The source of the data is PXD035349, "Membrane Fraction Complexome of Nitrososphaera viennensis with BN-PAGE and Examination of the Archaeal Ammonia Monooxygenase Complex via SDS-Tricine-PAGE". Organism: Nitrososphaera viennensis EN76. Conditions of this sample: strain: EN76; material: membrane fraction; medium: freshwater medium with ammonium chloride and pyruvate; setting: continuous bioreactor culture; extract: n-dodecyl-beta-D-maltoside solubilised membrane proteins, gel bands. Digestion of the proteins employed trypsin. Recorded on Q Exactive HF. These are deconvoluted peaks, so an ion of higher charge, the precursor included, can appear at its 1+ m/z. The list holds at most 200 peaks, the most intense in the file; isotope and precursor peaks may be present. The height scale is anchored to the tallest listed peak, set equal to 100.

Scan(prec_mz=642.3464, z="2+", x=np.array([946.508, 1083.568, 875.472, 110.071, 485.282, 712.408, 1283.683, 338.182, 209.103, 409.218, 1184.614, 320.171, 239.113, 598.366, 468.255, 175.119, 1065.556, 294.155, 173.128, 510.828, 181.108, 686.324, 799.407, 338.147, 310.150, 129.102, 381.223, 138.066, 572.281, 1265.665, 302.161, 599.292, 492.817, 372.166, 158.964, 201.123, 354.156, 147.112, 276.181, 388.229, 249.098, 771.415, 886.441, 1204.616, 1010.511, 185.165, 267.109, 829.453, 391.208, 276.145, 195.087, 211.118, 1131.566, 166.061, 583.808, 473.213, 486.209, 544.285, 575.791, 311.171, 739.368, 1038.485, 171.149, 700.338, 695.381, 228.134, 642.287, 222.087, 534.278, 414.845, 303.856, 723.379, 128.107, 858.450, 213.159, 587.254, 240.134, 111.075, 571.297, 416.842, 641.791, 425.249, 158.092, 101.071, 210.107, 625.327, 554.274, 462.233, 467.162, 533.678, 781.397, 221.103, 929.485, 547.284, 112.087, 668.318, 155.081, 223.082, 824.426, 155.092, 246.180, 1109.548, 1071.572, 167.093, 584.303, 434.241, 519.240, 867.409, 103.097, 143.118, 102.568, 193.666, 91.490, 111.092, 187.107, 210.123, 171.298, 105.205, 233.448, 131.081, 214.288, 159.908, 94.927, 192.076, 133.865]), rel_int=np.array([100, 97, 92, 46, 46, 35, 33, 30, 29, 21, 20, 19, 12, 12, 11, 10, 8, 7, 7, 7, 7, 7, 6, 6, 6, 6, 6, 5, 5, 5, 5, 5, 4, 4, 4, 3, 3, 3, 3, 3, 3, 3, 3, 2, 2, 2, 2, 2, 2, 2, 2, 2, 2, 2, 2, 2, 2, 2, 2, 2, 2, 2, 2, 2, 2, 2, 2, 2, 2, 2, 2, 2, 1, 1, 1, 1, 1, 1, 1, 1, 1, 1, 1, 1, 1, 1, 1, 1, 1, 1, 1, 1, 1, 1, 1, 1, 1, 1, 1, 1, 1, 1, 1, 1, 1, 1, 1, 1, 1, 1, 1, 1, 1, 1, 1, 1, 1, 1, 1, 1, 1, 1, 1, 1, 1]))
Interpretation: VTHAYNIPGGVR
Match confidence: 0.99
Mods: none
Molecular formula: C57H90N18O16
Calculated mass: 1282.6782 Da
Order taken from the database: none
Ions assigned:
imm. H	110.071
imm. H iso1	111.075
imm. R-17	112.087
int. PG	155.081
y1-17	158.092
a2	173.128
y1	175.119
int. HA-28	181.108
b2	201.123
int. HA	209.103
int. HA iso1	210.107
int. TH-28	211.118
int. TH-18	221.103
int. NI	228.134
int. TH	239.113
int. THA	310.150
int. PGGV	311.171
b3-18	320.171
b3	338.182
int. HAY	372.166
a4	381.223
y4	388.229
b4-18	391.208
b4	409.218
int. AYNI	462.233
y5-17	468.255
int. THAY	473.213
y5	485.282
int. HAYN	486.209
a5	544.285
b5-18	554.274
b5	572.281
y11-18^2	583.808
y6	598.366
b6-18	668.318
b6	686.324
y7-17	695.381
y7	712.408
a7	771.415
b7-18	781.397
b7	799.407
y8-17	858.450
y8	875.472
y9-17	929.485
y9	946.508
b10	1010.511
y10	1083.568
y11	1184.614
precursor	1283.683